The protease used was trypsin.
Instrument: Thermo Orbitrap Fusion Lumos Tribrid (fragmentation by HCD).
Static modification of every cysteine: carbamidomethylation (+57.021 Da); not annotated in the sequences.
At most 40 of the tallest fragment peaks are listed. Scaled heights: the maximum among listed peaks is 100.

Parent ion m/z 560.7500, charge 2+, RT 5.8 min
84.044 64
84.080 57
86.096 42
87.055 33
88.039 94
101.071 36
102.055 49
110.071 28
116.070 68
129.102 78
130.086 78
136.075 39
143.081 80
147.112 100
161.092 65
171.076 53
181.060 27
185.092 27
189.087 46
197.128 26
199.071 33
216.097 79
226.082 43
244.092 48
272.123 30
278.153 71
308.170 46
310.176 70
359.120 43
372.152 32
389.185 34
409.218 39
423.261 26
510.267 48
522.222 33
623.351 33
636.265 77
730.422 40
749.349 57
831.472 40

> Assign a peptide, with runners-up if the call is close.
NEQINDEMK - 99%

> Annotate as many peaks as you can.
imm(E-H2O) (84.044); imm(K-NH3) (84.080); imm(L/I) (86.096); a1+ (87.055); imm(D) (88.039); imm(Q) (101.071); imm(E) (102.055); y1-H2O+ (129.102); y1-NH3+ (130.086); y1+ (147.112); a2+ (216.097); b2-H2O+ (226.082); b2+ (244.092); y2+ (278.153); NDE internal (359.120); b3+ (372.152); y3-H2O+ (389.185); y4+ (522.222); y5+ (636.265); y6+ (749.349)